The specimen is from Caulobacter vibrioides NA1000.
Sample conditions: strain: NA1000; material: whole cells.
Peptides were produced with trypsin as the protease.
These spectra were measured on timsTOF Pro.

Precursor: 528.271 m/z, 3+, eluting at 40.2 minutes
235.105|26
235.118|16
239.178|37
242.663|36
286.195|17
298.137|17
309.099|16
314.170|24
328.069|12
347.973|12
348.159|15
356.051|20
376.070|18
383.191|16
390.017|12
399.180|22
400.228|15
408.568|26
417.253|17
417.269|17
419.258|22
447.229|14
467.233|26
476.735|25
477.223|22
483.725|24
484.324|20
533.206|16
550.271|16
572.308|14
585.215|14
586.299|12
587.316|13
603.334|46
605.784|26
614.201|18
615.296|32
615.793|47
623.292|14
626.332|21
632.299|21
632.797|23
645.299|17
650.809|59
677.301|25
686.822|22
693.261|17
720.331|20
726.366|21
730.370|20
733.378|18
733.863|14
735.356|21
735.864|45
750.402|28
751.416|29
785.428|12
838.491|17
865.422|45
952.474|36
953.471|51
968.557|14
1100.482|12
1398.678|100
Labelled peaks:
417.253,y3
603.334,y4
750.402,y5
865.422,y6
952.474,y7
476.735,y7^2
550.271,y8^2
1398.678,y11
735.356,y12^2
400.228,y3-NH3
586.299,y4-NH3
733.378,y5-NH3
605.784,y9-H2O^2
726.366,y12-H2O^2
What it could be:
1. LAVAEFSDFWNRK | 0.99
Modifications: none
Intensity explained: 28%
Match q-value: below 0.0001
Protein match: Stalk cross-band protein StpD (stpD, A0A0H3C9Z9)
Order not shown by the fragments: V3-E5, N11-K13